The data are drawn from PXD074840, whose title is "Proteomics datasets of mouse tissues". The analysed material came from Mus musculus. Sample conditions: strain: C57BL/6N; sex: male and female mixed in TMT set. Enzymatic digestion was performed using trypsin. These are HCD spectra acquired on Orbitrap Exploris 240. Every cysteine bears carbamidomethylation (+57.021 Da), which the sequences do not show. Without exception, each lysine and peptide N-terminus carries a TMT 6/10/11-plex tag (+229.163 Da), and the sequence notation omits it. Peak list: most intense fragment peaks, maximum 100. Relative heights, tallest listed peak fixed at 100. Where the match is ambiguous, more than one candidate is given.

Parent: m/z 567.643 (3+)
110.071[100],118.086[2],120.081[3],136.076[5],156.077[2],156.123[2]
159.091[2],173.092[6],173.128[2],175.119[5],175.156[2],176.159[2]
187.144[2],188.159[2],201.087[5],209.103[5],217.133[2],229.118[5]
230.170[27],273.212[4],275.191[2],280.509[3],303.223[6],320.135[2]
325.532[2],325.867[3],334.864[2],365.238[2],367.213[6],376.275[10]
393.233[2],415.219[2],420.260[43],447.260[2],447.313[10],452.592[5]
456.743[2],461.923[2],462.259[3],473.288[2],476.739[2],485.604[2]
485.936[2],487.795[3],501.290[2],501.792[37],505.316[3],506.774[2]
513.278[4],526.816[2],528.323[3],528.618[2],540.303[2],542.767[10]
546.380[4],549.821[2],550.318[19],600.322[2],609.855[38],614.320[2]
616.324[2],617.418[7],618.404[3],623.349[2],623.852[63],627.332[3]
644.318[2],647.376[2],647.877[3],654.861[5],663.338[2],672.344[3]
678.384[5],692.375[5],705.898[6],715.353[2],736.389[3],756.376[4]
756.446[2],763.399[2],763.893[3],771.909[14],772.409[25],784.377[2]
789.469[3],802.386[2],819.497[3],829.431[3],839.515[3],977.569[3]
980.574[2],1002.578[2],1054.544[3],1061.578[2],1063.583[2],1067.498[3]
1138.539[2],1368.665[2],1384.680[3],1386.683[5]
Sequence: HKDYPFHAEV
Estimated probability: 90%
Mods: only the fixed ones
Chemical formula: C74[13C]8H119N17[15N]2O20
Theoretical neutral mass: 1699.9088 Da
Bond coverage: 6 of 9
Protein match: Aldo-keto reductase family 1 member B1 (Akr1b1, P45376)
Residues the ladder does not order: H1-D3, A8-E9
Fragment ions:
imm H: 110.07
y(1): 118.09
imm F: 120.08
imm Y: 136.08
internal AE-CO: 173.09
internal AE: 201.09
internal HA: 209.10
y(2)-H2O: 229.12
whole tag: 230.17
b(3)++: 420.26
internal KD: 473.29
b(4)++: 501.79
b(5)++: 550.32
b(6)++: 623.85
b(7)++: 692.38
b(3): 839.52
b(4): 1002.58